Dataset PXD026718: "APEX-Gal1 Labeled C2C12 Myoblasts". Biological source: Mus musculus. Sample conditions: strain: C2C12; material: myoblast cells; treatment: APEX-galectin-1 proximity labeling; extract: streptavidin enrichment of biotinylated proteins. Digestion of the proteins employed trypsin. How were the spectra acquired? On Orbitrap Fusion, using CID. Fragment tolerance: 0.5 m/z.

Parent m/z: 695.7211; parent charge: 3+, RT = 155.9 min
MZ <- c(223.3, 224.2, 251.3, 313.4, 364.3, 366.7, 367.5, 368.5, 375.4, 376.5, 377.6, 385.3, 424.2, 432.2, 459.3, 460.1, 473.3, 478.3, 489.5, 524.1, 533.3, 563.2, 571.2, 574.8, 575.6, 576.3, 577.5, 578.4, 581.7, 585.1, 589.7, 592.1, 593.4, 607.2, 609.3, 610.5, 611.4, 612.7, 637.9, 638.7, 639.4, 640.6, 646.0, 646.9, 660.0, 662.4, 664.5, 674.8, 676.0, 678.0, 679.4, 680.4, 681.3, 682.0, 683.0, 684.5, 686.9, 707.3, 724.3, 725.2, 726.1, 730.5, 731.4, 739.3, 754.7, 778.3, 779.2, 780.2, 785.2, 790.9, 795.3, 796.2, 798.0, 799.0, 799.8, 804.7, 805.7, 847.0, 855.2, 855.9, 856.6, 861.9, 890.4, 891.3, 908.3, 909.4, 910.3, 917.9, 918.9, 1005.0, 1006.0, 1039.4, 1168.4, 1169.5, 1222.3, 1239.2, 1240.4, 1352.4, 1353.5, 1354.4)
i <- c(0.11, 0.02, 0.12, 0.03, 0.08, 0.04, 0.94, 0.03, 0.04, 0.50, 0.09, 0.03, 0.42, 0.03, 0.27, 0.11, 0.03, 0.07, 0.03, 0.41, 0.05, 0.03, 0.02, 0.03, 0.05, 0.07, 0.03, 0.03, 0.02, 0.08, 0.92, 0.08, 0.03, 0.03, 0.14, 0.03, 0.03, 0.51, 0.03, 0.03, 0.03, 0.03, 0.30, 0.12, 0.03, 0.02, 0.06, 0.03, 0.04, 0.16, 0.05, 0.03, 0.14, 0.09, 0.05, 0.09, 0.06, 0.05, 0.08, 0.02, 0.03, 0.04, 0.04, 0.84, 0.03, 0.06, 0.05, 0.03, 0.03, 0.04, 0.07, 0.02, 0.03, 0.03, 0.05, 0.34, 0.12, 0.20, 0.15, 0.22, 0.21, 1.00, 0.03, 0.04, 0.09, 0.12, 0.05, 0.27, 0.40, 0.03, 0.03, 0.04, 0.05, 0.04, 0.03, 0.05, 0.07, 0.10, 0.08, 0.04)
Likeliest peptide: SYLNMDAIMEAIK(tmt)K(tmt)
Match confidence: 99%
Modifications: a TMT 6/10/11-plex tag on K13 and a TMT 6/10/11-plex tag on K14; Error: -0.0 ppm; Intensity explained: 61%; Taxon: Mus musculus
Fragment assignments: 223.3 (a2) | 251.3 (b2) | 364.3 (b3) | 367.5 (y2++) | 376.5 (y1) | 377.6 (y1 13C) | 424.2 (y3++) | 478.3 (b4) | 524.1 (y5++) | 585.1 (b10++) | 589.7 (y6++) | 609.3 (b5) | 610.5 (b5 13C) | 612.7 (y12+++) | 646.0 (y7++) | 739.3 (y9++) | 804.7 (y10++) | 855.9 (b13++) | 861.9 (y11++) | 909.4 (y12-H2O++) | 917.9 (y4)